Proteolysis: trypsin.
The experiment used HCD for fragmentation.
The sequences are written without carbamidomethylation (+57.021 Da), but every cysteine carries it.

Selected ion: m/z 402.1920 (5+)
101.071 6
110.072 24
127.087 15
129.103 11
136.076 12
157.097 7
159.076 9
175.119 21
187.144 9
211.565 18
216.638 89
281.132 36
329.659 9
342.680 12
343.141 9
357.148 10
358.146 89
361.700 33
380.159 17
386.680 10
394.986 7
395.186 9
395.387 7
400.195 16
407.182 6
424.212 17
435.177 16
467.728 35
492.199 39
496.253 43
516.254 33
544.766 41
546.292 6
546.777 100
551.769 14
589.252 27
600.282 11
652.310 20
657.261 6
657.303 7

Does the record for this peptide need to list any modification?
No modifications to list.

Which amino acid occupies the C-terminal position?
Arginine, written R.

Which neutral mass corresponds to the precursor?
Take the m/z, subtract 1.00728, multiply what remains by 5, and you get 2005.924 Da.

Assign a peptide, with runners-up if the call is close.
EWHGPPSQGPSYHDTRR
Probability: 0.99
Competing matches: none in contention

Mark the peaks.
101.071 -> immonium Q, 110.072 -> immonium H, 136.076 -> immonium Y, 175.119 -> y1, 216.638 -> y3++, 342.680 -> y5++, 424.212 -> y6++, 435.177 -> b3-H2O, 467.728 -> y7++, 492.199 -> b4-H2O, 516.254 -> y8++, 544.766 -> y9++, 589.252 -> b5-H2O, 600.282 -> y10-NH3++, 652.310 -> y11++

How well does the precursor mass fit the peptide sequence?
Calc. m/z 402.1901, error +4.6 ppm.

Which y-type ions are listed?
y1, y3, y5, y6, y7, y8, y9 and y11.

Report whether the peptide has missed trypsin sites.
The sequence shows 1: after R16.